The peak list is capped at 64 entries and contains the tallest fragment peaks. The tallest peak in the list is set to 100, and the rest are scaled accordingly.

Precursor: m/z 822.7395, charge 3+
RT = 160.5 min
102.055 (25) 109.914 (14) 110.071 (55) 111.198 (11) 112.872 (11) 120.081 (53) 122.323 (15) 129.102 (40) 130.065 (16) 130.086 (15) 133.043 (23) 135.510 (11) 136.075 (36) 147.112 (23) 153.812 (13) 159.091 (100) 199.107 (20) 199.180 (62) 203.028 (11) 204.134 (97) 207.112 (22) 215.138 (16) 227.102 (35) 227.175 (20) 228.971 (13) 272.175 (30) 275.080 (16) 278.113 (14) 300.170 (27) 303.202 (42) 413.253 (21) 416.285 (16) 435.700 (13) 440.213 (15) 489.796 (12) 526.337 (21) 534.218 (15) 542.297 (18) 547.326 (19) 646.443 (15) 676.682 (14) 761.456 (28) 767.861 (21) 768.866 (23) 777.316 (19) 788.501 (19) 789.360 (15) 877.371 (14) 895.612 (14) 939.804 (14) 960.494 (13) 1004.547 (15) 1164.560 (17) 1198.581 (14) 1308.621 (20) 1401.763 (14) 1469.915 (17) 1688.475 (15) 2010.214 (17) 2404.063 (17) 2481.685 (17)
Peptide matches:
* LIWLEYNPEGSC[Carbamidomethyl]NETIMLVGK - 99%
Calculated mass: 2465.1971 Da
Intensity explained: 59%
From protein: Cytosol aminopeptidase domain-containing protein (Bma-lap-2, A0A4E9FSX9)
Protein positions: 233-253
Protein's organism: Brugia malayi
Precursor neutral mass: 2465.197 Da
Stretches of unproven order: E5-N7, P8-E9, G10-C12, N13-E14, T15-I16
Interpreted peaks: 102.06 -> imm. E, 129.10 -> y1-H2O, 130.09 -> y1-NH3, 133.04 -> imm. C(cam), 136.08 -> imm. Y, 147.11 -> y1, 159.09 -> imm. W, 199.11 -> internal PE-CO, 199.18 -> a2, 204.13 -> y2, 215.14 -> internal TI, 227.10 -> internal PE, 227.18 -> b2, 272.18 -> internal IW-CO, 275.08 -> internal C[Carbamidomethyl]N, 278.11 -> internal YN, 300.17 -> internal IW, 303.20 -> y3, 413.25 -> b3, 416.29 -> y4, 526.34 -> b4, 542.30 -> internal IWLE, 547.33 -> y5, 761.46 -> y7, 767.86 -> y14++, 1004.55 -> y9, 1198.58 -> b10-NH3, 1308.62 -> y12

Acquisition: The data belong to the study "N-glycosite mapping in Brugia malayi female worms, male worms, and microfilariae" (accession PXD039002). The sample comes from Brugia malayi. Proteins were cut into peptides with trypsin. Which instrument? Q Exactive.